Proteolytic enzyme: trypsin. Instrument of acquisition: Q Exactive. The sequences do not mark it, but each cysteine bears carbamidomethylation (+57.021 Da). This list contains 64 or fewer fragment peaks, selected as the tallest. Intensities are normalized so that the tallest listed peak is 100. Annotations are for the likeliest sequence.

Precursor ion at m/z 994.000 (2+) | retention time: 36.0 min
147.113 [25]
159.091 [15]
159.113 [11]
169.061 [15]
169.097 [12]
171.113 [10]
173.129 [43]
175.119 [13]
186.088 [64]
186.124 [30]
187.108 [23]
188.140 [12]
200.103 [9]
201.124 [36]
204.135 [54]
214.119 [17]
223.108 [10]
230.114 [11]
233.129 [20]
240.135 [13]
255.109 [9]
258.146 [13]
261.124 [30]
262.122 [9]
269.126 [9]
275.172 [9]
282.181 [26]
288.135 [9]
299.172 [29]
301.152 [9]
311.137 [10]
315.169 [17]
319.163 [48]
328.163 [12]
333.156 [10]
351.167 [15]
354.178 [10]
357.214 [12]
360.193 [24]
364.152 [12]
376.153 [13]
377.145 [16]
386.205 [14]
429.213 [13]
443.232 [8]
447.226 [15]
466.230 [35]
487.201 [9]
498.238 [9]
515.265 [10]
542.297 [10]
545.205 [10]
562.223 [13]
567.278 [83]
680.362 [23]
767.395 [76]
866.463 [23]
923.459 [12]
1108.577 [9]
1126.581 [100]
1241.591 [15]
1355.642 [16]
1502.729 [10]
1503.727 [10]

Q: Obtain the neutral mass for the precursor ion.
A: From (m/z − 1.00728) × 2 we get 1985.985 Da.

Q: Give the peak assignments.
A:
147.113 y1 +K
204.135 y2 +G
319.163 y3 +D
466.230 y4 +F
567.278 y5 +T
680.362 y6 +I
767.395 y7 +S
866.463 y8 +V
515.265 y9++ +Y
1126.581 y10 +P
1355.642 y12 +ND
1502.729 y13 +F
187.108 b2 +VS
357.214 b4 +IG
186.124 y2-H2O
301.152 y3-H2O
1108.577 y10-H2O
169.097 b2-H2O
282.181 b3-H2O
159.113 a2
171.113 internal IG
173.129 internal SI-CO
186.088 internal GQ
201.124 internal SI
233.129 internal PY-CO
240.135 internal SIG-H2O
258.146 internal SIG
261.124 internal PY
262.122 internal FN
299.172 internal IGQ
333.156 internal GQF
360.193 internal PYV
364.152 internal TFD
376.153 internal DPY
377.145 internal FND
386.205 internal SIGQ
447.226 internal PYVS
1503.727 y13 isotope

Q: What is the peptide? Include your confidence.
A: VSIGQFNDPYVSITFDGK
Assignment confidence: 99%
Alternative assignments: none in contention

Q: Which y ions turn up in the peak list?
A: y1, y2, y3, y4, y5, y6, y7, y8, y9, y10, y12 and y13.

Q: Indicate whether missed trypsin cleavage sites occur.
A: There are none.